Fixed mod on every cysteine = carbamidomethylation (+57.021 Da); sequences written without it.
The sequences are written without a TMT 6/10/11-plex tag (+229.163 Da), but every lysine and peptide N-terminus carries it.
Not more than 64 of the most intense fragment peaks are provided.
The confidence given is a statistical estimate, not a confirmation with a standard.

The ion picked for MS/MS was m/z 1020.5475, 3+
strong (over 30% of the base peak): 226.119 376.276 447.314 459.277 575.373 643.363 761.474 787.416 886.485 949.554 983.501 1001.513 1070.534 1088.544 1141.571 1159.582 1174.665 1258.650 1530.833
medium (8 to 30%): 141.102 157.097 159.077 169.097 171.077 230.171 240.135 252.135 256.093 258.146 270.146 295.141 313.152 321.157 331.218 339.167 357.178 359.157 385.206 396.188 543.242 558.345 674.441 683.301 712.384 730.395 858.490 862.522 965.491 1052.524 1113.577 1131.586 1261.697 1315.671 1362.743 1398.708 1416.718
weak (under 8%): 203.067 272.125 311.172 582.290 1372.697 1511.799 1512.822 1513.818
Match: TQPSSGVDSAVGTLPATSPQSTSVQAK [confident]
Modified residues: only the fixed ones | Elemental formula: C124[13C]8H221N33[15N]2O47 | Monoisotopic mass: 3058.6188 Da | Explained intensity: 92% | Bond coverage: 23 of 26 | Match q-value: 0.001 | Source protein: Treacle protein (TCOF1, Q13428) | Neutral mass: 3058.621 Da
Fragment assignments: 376.276 (y1), 447.314 (y2), 575.373 (y3), 674.441 (y4), 761.474 (y5), 862.522 (y6), 949.554 (y7), 1174.665 (y9), 1261.697 (y10), 1362.743 (y11), 1530.833 (y13), 331.218 (b1), 459.277 (b2), 643.363 (b4), 730.395 (b5), 787.416 (b6), 886.485 (b7), 1001.513 (b8), 1088.544 (b9), 1159.582 (b10), 1258.650 (b11), 1315.671 (b12), 1416.718 (b13), 558.345 (y3-NH3), 1512.822 (y13-H2O), 1513.818 (y13-NH3), 712.384 (b5-H2O), 983.501 (b8-H2O), 1070.534 (b9-H2O), 1141.571 (b10-H2O), 1398.708 (b13-H2O), 1511.799 (b14-H2O), 858.490 (a7), 1131.586 (a10), 141.102 (internal-PA-CO), 157.097 (internal-GV), 159.077 (internal-SA), 169.097 (internal-PA), 203.067 (internal-DS), 226.119 (internal-QP), 240.135 (internal-SAV-H2O), 252.135 (internal-PAT-H2O), 258.146 (internal-SAV), 270.146 (internal-PAT), 272.125 (internal-PSS), 295.141 (internal-QPS-H2O), 313.152 (internal-QPS), 357.178 (internal-PATS), 359.157 (internal-SGVD), 543.242 (internal-PSSGVD), 582.290 (internal-PATSPQ), 230.171 (cleaved tag)

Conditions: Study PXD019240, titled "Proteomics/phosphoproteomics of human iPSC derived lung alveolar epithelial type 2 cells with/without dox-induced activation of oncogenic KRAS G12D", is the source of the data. The biological source of the sample is Homo sapiens. The sample: strain: iPSC line with NKX2-1 GFP and SFTPC tdTomato reporters; material: iPSC-derived alveolar epithelial type 2 cells; genotype: doxycycline-inducible KRAS G12D in AAVS1; extract: whole proteome; tmt mix: doxycycline vs vehicle. Digested with trypsin. For these measurements the instrument was Q Exactive HF-X. Where isotope peaks gave a fragment's charge, it was converted to its singly charged m/z.